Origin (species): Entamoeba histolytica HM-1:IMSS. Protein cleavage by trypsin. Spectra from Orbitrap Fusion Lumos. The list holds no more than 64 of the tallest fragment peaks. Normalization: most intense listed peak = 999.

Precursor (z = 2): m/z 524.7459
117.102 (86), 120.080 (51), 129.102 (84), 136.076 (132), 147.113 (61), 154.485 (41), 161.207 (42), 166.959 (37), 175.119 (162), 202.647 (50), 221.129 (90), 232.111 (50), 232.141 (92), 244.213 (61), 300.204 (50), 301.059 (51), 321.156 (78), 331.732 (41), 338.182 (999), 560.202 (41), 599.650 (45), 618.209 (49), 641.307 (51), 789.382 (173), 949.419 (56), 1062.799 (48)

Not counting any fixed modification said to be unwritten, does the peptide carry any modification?
Yes. On the peptide: carbamidomethylation on C2.

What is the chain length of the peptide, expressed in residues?
Number of residues: 9.

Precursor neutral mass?
The value is 1047.477 Da, the product of (m/z − 1.00728) and 2.

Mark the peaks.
[(175.119, "y1 +R"), (232.141, "y2 +G"), (789.382, "y7"), (949.419, "y8 +C[Carbamidomethyl]"), (232.111, "a2")]

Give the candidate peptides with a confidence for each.
VC[Carbamidomethyl]NTNLDGR
Estimated confidence: 0.99

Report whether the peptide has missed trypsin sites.
It has none.

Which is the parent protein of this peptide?
Small ribosomal subunit protein uS13 (RPS18, P48151), residues 16 to 24; the same sequence is also encoded elsewhere (other genes: 1).

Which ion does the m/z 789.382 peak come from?
Identity of m/z 789.382: y7 - the last 7 residues (NTNLDGR), charge 1+.